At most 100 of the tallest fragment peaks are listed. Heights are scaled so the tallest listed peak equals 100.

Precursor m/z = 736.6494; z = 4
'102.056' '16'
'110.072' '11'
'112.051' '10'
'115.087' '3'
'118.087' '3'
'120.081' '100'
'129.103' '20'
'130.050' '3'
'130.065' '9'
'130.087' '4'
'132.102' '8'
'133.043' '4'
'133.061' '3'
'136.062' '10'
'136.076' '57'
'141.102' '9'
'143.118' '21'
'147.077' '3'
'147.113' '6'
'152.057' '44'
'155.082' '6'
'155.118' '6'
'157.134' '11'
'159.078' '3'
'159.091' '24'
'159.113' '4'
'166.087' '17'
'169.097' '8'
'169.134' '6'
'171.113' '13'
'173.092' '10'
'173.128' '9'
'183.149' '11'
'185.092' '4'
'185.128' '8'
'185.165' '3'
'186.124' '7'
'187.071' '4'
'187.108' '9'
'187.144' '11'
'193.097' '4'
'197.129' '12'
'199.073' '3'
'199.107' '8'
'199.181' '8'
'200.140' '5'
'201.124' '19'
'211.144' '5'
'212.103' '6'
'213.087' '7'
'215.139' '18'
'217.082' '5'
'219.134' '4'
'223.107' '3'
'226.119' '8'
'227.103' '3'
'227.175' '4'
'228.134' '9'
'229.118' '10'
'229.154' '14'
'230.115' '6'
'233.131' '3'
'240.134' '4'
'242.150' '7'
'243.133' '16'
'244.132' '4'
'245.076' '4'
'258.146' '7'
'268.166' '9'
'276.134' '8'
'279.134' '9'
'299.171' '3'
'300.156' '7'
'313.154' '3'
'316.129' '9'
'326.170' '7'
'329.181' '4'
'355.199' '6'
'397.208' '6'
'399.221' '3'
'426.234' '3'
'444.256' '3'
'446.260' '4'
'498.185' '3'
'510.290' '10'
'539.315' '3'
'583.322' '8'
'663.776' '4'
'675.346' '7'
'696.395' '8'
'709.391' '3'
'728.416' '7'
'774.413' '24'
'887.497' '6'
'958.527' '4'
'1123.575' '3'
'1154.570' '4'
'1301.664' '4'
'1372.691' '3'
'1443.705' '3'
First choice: [Carbamidomethyl]-KYAPTGVIAITAASVAAFC[Carbamidomethyl]QAVLHGEIK (long shot) / K[Carbamidomethyl]YAPTGVIAITAASVAAFC[Carbamidomethyl]QAVLHGEIK (long shot)
The site of the modification is ambiguous.
Precursor neutral mass: 2942.568 Da
Annotation for the leading candidate:
147.113,y1
446.260,y4
583.322,y5
696.395,y6
1301.664,y11
1372.691,y12
186.124,b1
675.346,b6
774.413,b7
887.497,b8
444.256,b8^2+
958.527,b9
129.103,y1-18
130.087,y1-17
212.103,int. AAS-18
230.115,int. AAS
240.134,int. TGV-18
242.150,int. VAA
258.146,int. TGV
299.171,int. QAV
300.156,int. GEI
329.181,int. AASV
355.199,int. PTGV
539.315,int. PTGVIA
102.056,immonium E
110.072,immonium H
120.081,immonium F
133.043,immonium C(cam)
136.076,immonium Y

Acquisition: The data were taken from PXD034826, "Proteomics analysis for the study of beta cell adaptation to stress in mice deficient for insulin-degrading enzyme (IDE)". Biological source: Mus musculus. Islets (~100 per mouse) lysed in RIPA, ethanol-precipitated, reduced/alkylated (TCEP/CAA), trypsin digested; nanoLC on 50 cm C18 column, 180 min gradient, Q Exactive Plus, top-10 data-dependent HCD, triplicate injections. Recorded for this sample: strain: NOD; material: pancreatic islets. For digestion, trypsin was used. Charge deconvolution was applied to those fragments whose charge was readable.